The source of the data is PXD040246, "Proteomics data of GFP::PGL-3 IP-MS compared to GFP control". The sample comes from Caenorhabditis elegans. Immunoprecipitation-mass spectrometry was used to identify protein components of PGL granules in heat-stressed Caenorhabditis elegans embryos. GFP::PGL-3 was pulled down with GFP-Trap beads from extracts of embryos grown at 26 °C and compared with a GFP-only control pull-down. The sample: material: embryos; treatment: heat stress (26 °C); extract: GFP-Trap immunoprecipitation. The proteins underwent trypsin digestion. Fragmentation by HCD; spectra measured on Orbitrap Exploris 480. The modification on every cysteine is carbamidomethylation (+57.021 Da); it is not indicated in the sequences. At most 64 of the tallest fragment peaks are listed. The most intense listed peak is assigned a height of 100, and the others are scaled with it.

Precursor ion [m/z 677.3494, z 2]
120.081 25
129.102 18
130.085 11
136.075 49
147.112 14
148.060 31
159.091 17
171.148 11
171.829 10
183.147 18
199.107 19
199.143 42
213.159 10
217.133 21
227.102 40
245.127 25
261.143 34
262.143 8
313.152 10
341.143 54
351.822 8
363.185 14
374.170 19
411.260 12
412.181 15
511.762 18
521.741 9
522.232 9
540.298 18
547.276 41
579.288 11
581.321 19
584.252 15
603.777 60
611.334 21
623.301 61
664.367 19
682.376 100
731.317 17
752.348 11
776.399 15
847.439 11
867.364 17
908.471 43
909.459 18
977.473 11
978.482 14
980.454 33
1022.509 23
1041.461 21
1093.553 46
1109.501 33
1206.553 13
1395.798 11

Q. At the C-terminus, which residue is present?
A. Glutamate, i.e. E.

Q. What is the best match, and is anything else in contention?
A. TPLVEAAPENAIE, confident

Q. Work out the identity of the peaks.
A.
  148.060 y1
  199.107 b2
  261.143 y2
  341.143 internal-PEN
  411.260 b4
  412.181 internal-APEN
  540.298 b5
  611.334 b6
  664.367 b7-H2O
  682.376 b7
  908.471 b9
  1022.509 b10
  1093.553 b11

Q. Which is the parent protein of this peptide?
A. Ribosome production factor 2 homolog (Y54E10A.10, Q9N3F0), residues 285 to 297.

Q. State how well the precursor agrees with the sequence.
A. Calculated m/z 677.3485 implies an error of +1.4 ppm.

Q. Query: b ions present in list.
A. b2, b4, b5, b6, b7, b9, b10 and b11.

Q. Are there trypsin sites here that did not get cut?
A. Missed cleavages: none.